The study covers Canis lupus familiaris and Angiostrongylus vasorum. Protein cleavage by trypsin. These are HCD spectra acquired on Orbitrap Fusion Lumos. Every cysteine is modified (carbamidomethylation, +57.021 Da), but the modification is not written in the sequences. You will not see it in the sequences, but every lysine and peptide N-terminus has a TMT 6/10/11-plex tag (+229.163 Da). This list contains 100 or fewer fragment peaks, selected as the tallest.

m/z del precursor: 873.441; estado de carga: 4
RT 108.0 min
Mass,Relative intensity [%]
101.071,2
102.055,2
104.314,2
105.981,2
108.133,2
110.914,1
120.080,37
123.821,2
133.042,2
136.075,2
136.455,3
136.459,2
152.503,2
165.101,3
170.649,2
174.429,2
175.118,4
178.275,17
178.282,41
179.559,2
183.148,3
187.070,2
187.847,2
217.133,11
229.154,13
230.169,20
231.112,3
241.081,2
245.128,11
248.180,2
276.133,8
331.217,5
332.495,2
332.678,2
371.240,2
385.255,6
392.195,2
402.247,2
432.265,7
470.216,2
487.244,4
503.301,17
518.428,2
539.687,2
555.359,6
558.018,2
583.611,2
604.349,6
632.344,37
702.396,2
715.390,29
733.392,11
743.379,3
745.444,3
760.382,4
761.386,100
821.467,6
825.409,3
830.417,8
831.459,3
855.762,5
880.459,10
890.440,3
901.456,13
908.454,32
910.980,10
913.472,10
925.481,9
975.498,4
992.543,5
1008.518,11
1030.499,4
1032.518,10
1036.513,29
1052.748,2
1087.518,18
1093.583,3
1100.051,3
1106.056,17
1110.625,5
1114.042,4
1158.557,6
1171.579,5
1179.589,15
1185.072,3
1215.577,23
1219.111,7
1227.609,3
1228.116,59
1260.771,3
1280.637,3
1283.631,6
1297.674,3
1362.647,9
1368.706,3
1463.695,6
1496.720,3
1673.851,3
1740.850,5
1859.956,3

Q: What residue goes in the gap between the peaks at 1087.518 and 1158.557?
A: A difference of 71.039 is observed; it matches alanine (A), residue mass 71.037.

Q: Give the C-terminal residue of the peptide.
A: Residue: leucine or isoleucine (L/I).

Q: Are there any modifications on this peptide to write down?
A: No.

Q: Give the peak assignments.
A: 761.386 is b5, 1228.116 is y20 2+, 632.344 is b4, 120.080 is imm(F), 908.454 is b6, 715.390 is y6, 1036.513 is b7, 1215.577 is y12, 230.169 is intact tag, 1087.518 is y10, 503.301 is b3, 1106.056 is y18 2+, 1179.589 is y19 2+, 229.154 is y2, 901.456 is y8, 217.133 is int(PF-CO), 245.128 is int(PF), 733.392 is a5, 1008.518 is a7, 1032.518 is y17 2+, 910.980 is y15 2+, 880.459 is a6, 1362.647 is y13, 830.417 is y7, 276.133 is int(FQ), 1219.111 is y20-H2O 2+, 432.265 is b2, 1158.557 is y11, 604.349 is a4, 1463.695 is y14, 385.255 is y3, 555.359 is y5, 1283.631 is y21-NH3 2+, 992.543 is int(PFFNEK), 331.217 is b1, 487.244 is int(CGLR), 975.498 is y16 2+, 1030.499 is y9, 1280.637 is b9, 890.440 is b6-H2O, 743.379 is b5-H2O, 702.396 is int(NEKT), 133.042 is imm(C(cam)), 187.070 is int(GE), 392.195 is int(PFF), 102.055 is imm(E), 101.071 is imm(Q)

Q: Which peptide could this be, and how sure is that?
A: {"TTAEEFQPFFNEKTFGAGEADCGLRPL": 0.99}

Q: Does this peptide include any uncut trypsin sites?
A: 1; cleavage was missed after K13.

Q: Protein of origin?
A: Prothrombin (F2, A0A8C0SEK6, Canis lupus), residues 314 to 340.

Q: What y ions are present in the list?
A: y2, y3, y5, y6, y7, y8, y9, y10, y11, y12, y13, y14, y15, y16, y17, y18, y19 and y20.